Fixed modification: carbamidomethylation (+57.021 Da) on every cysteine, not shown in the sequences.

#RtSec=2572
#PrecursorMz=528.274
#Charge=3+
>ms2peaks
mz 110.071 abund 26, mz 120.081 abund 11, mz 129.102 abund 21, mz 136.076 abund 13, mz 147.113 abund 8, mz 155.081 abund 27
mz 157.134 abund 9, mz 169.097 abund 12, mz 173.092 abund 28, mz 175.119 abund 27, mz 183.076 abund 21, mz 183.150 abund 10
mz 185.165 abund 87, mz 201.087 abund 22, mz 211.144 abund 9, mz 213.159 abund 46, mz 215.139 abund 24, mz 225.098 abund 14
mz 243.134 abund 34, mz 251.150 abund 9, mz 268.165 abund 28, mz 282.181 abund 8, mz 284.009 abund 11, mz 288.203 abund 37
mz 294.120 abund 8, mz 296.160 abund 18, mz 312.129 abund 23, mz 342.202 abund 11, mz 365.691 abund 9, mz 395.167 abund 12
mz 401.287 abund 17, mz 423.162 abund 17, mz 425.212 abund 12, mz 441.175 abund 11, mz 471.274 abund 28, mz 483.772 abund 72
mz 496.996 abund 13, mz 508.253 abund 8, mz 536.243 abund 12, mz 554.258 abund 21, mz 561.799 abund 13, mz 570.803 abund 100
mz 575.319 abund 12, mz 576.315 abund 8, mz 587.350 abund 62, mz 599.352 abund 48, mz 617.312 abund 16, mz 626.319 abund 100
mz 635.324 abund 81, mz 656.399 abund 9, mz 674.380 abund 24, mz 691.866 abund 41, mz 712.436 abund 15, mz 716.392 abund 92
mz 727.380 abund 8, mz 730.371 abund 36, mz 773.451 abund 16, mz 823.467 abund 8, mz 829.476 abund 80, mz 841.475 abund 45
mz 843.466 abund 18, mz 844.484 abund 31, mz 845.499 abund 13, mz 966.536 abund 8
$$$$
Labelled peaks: 110.071 [immonium H], 173.092 [a2], 175.119 [y1], 183.076 [b2-H2O], 201.087 [b2], 215.139 [int LE-CO], 225.098 [int SH], 243.134 [int LE], 251.150 [int HL], 288.203 [y2], 294.120 [int SSH-H2O], 296.160 [b3-H2O], 312.129 [int SSH], 401.287 [y3], 425.212 [b8-H2O++], 441.175 [int ESSH], 483.772 [y8++], 561.799 [y10-H2O++], 570.803 [y10++], 587.350 [y5], 626.319 [y11-H2O++], 635.324 [y11++], 691.866 [y12++], 716.392 [y6], 727.380 [y13++], 829.476 [y7], 966.536 [y8]
Potential peptides:
  EALESSHLEGELLR (confidence 0.99)
Theoretical neutral mass: 1581.7999 Da
Intensity explained: 57%
Source protein: Centrosome-associated protein CEP250 (CEP250, Q9BV73)
Residues: 547-560
Taxon: Homo sapiens

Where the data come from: Organism of origin: Homo sapiens. Protease used: trypsin. The technique used to fragment the peptides was HCD.